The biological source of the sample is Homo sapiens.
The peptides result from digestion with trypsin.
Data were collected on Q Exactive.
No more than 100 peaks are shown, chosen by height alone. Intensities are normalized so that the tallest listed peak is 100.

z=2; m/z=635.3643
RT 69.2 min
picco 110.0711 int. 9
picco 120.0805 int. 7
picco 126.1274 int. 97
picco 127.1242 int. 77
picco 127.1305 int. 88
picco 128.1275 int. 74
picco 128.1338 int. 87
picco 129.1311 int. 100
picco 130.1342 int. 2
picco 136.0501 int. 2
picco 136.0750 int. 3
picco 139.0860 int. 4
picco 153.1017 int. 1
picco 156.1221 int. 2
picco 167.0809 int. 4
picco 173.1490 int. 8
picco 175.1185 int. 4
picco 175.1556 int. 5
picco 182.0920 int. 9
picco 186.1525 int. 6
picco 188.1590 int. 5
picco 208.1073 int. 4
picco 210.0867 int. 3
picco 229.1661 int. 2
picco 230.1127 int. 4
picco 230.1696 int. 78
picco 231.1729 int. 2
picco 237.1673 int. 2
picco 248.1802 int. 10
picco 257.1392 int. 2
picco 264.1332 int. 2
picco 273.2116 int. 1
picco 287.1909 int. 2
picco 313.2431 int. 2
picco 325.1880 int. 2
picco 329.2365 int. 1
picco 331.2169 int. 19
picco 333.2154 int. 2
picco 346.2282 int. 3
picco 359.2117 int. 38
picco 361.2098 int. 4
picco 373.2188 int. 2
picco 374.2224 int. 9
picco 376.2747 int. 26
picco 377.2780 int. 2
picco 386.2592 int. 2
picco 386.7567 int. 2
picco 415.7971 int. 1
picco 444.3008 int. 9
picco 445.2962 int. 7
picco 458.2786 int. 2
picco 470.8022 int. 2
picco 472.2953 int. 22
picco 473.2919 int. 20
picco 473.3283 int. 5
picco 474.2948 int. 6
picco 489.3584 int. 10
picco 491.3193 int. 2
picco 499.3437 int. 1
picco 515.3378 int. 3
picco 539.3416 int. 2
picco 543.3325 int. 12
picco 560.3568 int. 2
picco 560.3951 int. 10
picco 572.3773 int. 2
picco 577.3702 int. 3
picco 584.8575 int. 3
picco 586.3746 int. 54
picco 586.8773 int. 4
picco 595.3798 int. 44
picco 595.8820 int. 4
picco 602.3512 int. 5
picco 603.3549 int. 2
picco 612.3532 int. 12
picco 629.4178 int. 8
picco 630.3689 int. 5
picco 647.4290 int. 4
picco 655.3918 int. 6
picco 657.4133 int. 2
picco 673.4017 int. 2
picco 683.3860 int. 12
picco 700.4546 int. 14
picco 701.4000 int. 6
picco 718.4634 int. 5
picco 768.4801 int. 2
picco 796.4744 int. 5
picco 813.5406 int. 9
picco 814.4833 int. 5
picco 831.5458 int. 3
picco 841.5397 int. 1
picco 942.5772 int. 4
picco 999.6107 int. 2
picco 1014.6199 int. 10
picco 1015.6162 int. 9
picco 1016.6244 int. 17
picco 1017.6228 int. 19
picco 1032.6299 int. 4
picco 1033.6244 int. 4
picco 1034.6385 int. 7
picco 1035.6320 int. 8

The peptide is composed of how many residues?
Residue count: 7.

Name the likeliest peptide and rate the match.
#1 [TMT6plex]-ELAS[Phospho]ALK[TMT6plex] 90%
#2 [TMT6plex]-ELAS[Phospho]AIK[TMT6plex] 10%

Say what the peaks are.
126.1274 reporter | 127.1242 reporter | 127.1305 reporter | 128.1275 reporter | 128.1338 reporter | 129.1311 reporter | 130.1342 reporter | 230.1696 cleaved tag | 231.1729 cleaved tag 13C | 331.2169 a(1) | 359.2117 b(1) | 376.2747 y(1) | 377.2780 y(1) 13C | 444.3008 a(2) | 472.2953 b(2) | 489.3584 y(2) | 515.3378 a(3) | 543.3325 b(3) | 560.3951 y(3) | 586.3746 parent-H3PO4²⁺ | 586.8773 parent-H3PO4²⁺ 13C | 612.3532 b(4)-H3PO4 | 629.4178 y(4)-H3PO4 | 683.3860 b(5)-H3PO4 | 700.4546 y(5)-H3PO4 | 796.4744 b(6)-H3PO4 | 813.5406 y(6)-H3PO4

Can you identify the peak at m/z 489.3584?
The peak at m/z 489.3584 belongs to y(2), i.e. the last 2 residues (LK), charge 1+.